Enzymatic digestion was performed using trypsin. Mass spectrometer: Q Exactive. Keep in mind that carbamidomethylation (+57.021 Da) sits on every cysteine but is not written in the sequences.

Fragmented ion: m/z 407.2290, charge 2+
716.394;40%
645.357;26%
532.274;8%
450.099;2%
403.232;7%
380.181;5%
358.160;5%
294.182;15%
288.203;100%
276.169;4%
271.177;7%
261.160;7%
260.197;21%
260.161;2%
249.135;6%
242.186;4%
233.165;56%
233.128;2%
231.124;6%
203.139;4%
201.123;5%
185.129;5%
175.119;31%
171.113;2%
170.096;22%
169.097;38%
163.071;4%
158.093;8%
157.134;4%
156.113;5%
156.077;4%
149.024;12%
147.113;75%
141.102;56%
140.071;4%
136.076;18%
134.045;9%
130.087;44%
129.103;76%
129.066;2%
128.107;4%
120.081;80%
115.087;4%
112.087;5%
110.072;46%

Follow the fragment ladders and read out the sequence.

Precursor neutral mass is 812.443 Da (m/z 407.2290, charge state 2+).

Series: y; read from: C-terminus; start: water plus a proton (19.018):
y1 175.119: +156.101 = R
y2 288.203: +113.084 = L/I
y3 403.232: +115.029 = D
y4 532.274: +129.042 = E
y5 645.357: +113.083 = L/I
y6 716.394: +71.037 = A
Last y ion to MH+: 97.06 = P

PALEDLR is the matched peptide, and its calculated mass is 812.439 Da. The mass differences alone cannot distinguish L from I.

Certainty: 99%
Labelled peaks: 288.203 y2 | 141.102 a2 | 716.394 y6 | 169.097 b2 | 175.119 y1 | 645.357 y5 | 158.093 y1-NH3 | 532.274 y4 | 403.232 y3 | 271.177 y2-NH3 | 358.160 internal LED | 112.087 immonium R-NH3